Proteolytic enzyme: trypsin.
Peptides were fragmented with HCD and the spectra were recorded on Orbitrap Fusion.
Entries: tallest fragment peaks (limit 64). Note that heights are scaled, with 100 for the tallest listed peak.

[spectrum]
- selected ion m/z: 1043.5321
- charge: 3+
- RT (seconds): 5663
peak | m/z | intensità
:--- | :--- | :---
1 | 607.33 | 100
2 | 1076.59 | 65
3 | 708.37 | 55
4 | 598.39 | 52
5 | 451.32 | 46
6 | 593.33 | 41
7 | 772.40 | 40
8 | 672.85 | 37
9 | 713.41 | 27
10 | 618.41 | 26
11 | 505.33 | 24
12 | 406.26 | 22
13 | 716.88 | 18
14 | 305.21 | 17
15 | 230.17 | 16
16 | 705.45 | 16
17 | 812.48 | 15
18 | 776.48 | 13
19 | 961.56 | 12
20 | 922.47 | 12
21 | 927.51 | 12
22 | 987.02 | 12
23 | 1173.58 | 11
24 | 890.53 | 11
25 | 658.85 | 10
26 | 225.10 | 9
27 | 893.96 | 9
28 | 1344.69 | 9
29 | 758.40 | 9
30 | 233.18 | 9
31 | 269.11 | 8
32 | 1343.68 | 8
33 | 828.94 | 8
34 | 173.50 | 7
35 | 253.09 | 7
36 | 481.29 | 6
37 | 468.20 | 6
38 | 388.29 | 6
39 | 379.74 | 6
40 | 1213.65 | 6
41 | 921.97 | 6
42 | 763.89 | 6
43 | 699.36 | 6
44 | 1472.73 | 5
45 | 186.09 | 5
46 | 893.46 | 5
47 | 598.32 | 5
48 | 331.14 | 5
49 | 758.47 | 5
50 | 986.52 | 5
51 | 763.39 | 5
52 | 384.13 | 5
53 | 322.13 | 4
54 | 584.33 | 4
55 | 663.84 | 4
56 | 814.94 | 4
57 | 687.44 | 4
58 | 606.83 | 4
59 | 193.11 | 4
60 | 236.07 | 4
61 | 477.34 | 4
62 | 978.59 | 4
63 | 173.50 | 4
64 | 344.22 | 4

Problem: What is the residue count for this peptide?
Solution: Number of residues: 23.

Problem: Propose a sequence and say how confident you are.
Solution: [+304.2071]-TVLSANADHMAQIEGLMDDVDFK[+304.2071] (prob. 99%)

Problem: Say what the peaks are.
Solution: 186.09 is int. AN, 225.10 is int. DH-CO, 253.09 is int. DH, 269.11 is int. HM, 305.21 is tag ion, 331.14 is int. MAQ, 384.13 is int. DHM, 406.26 is b1, 451.32 is y1, 468.20 is int. HMAQ, 477.34 is a2, 505.33 is b2, 598.32 is b9-H2O²⁺, 598.39 is y2, 607.33 is b9²⁺, 618.41 is b3, 663.84 is b10-H2O²⁺, 672.85 is b10²⁺, 687.44 is b4-H2O, 699.36 is b11-H2O²⁺, 705.45 is b4, 708.37 is b11²⁺, 713.41 is y3, 758.47 is b5-H2O, 763.39 is b12-H2O²⁺, 763.89 is b12-NH3²⁺, 772.40 is b12²⁺, 776.48 is b5, 812.48 is y4, 828.94 is b13²⁺, 890.53 is b6, 893.46 is b14²⁺, 893.96 is b14²⁺ M+1, 921.97 is b15²⁺, 922.47 is b15²⁺ M+1, 927.51 is y5, 961.56 is b7, 1076.59 is b8, 1173.58 is y7, 1213.65 is b9, 1343.68 is y9, 1344.69 is b10, 1472.73 is y10

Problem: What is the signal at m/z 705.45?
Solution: The identity of the m/z 705.45 peak is b4: the first 4 residues (TVLS), charge 1+.

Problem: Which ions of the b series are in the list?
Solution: b1, b2, b3, b4, b5, b6, b7, b8, b9, b10, b11, b12, b13, b14 and b15.